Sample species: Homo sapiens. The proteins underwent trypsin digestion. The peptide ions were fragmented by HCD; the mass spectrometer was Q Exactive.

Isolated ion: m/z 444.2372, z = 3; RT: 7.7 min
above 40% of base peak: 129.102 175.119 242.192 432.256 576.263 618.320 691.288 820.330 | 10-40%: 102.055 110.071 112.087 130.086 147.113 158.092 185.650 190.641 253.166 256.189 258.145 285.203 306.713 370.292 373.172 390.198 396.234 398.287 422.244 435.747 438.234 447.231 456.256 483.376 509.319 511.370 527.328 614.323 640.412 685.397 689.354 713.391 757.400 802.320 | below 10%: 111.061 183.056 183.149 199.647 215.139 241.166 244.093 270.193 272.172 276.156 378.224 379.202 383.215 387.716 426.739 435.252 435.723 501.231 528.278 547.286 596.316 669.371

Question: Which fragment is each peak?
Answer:
  147.113 y1 +K
  276.156 y2 +E
  390.198 y3 +N
  576.263 y5 +GE
  691.288 y6 +N[+0.9840]
  820.330 y7 +E
  285.203 b2 +RK
  398.287 b3 +I
  199.647 b3++
  511.370 b4 +I
  256.189 b4++
  640.412 b5 +E
  378.224 b6++ +N[+0.9840]
  528.278 b9++ +GEN
  129.102 y1-H2O
  130.086 y1-NH3
  258.145 y2-H2O
  373.172 y3-NH3
  501.231 y4-H2O
  802.320 y7-H2O
  190.641 b3-H2O++
  370.292 a3
  483.376 a4
  438.234 parent-H2O+++
  102.055 immonium E
  112.087 immonium R-NH3

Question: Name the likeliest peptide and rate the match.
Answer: RKIIEN[+0.9840]GENEK (0.99)

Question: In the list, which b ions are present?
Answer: b2, b3, b4, b5, b6 and b9.

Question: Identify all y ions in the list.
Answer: y1, y2, y3, y5, y6 and y7.

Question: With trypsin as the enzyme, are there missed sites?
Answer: 2, on the C-terminal side of R1 and K2.